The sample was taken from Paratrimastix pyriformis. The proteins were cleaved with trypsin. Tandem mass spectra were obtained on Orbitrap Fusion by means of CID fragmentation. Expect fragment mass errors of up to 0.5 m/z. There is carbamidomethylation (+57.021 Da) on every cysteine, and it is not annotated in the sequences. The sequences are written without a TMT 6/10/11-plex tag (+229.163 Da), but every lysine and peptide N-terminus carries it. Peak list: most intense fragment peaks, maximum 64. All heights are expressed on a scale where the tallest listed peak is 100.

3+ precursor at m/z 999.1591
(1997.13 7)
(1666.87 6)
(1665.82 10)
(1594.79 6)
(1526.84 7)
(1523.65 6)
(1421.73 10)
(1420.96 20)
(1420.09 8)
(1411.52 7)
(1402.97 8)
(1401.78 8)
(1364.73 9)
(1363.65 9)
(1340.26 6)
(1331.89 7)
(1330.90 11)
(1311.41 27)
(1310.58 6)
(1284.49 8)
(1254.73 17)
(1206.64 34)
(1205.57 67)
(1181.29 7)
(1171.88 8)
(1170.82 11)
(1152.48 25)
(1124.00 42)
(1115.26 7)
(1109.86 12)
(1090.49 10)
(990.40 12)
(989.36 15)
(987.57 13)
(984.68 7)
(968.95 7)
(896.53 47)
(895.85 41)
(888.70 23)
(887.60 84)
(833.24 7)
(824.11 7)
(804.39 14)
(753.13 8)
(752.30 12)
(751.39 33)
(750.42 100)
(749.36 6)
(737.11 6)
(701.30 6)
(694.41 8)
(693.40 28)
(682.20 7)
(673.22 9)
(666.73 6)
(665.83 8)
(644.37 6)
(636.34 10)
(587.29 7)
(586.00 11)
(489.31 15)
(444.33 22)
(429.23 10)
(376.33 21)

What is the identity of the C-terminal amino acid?
K, that is, lysine.

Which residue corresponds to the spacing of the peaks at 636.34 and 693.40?
The gap is 57.06, which matches glycine (G), residue mass 57.02.

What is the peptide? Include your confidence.
AQGTGCGQTDGTCAACGILHGGFIK
How sure: almost certain
Other possibilities: none

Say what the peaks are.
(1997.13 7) none
(1666.87 6) b15 M+1
(1665.82 10) b15
(1594.79 6) b14
(1526.84 7) none
(1523.65 6) b13
(1421.73 10) none
(1420.96 20) none
(1420.09 8) none
(1411.52 7) none
(1402.97 8) y11 M+1
(1401.78 8) y11
(1364.73 9) b12 M+1
(1363.65 9) b12
(1340.26 6) none
(1331.89 7) y10 M+1
(1330.90 11) y10
(1311.41 27) none
(1310.58 6) b24(2+)
(1284.49 8) y23(2+)
(1254.73 17) none
(1206.64 34) b10 M+1
(1205.57 67) b10
(1181.29 7) none
(1171.88 8) y9 M+1
(1170.82 11) y9
(1152.48 25) b21(2+)
(1124.00 42) b20(2+)
(1115.26 7) none
(1109.86 12) none
(1090.49 10) b9
(990.40 12) none
(989.36 15) b8 or b18-H2O(2+)
(987.57 13) none
(984.68 7) none
(968.95 7) none
(896.53 47) none
(895.85 41) y15(2+)
(888.70 23) y6 M+1
(887.60 84) y6
(833.24 7) none
(824.11 7) none
(804.39 14) b6
(753.13 8) none
(752.30 12) none
(751.39 33) y5 M+1
(750.42 100) y5
(749.36 6) none
(737.11 6) y12(2+)
(701.30 6) y11(2+)
(694.41 8) y4 M+1
(693.40 28) y4
(682.20 7) b12(2+)
(673.22 9) b12-H2O(2+)
(666.73 6) none
(665.83 8) y10(2+)
(644.37 6) b5
(636.34 10) y3
(587.29 7) b4
(586.00 11) y9(2+)
(489.31 15) y2
(444.33 22) y6(2+)
(429.23 10) b2
(376.33 21) y1